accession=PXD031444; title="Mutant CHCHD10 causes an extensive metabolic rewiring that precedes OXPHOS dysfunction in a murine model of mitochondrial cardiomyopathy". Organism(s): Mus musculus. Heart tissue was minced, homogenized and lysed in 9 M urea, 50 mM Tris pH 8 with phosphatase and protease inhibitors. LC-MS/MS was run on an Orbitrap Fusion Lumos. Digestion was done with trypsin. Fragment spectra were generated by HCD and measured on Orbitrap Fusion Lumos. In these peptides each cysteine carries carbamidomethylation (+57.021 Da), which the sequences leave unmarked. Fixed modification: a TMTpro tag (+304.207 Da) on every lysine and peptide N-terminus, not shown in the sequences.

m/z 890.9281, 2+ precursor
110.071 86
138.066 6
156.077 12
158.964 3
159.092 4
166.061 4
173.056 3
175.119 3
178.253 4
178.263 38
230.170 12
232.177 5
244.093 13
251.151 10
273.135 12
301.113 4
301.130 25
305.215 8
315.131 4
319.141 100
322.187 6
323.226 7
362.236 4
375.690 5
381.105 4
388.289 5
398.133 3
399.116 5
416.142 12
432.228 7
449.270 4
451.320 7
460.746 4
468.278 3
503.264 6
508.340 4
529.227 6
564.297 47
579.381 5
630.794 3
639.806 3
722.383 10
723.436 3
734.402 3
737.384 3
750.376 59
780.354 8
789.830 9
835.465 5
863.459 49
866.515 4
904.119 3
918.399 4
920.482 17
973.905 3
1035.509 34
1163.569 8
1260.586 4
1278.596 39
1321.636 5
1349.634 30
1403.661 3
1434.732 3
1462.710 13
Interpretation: GSDWLGDQDAIHY
Match probability: 99%
Alternative assignments: none in contention
Modifications: only the fixed ones
Calculated monoisotopic mass: 1779.8389 Da
Precursor mass error: +1.6 ppm
Backbone bonds with an ion: 11 of 12
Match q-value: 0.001
Organism: Mus musculus
Measured neutral mass: 1779.842 Da
Peak annotations: y2 at 319.141; imm H at 110.071; b4 at 750.376; b5 at 863.459; b3 at 564.297; b9 at 1278.596; b7 at 1035.509; b10 at 1349.634; y2-H2O at 301.130; b6 at 920.482; b11 at 1462.710; internal DQ at 244.093; internal GDQD at 416.142; internal IH at 251.151; a4 at 722.383; intact tag at 305.215; b8 at 1163.569; y3 at 432.228; internal AIH at 322.187; y4 at 503.264; a5 at 835.465; a10 at 1321.636; internal QDA at 315.131; y8 at 918.399; b1 at 362.236; imm W at 159.092; b2 at 449.270; internal GDQ at 301.113; b9-H2O at 1260.586; internal GD at 173.056; a11 at 1434.732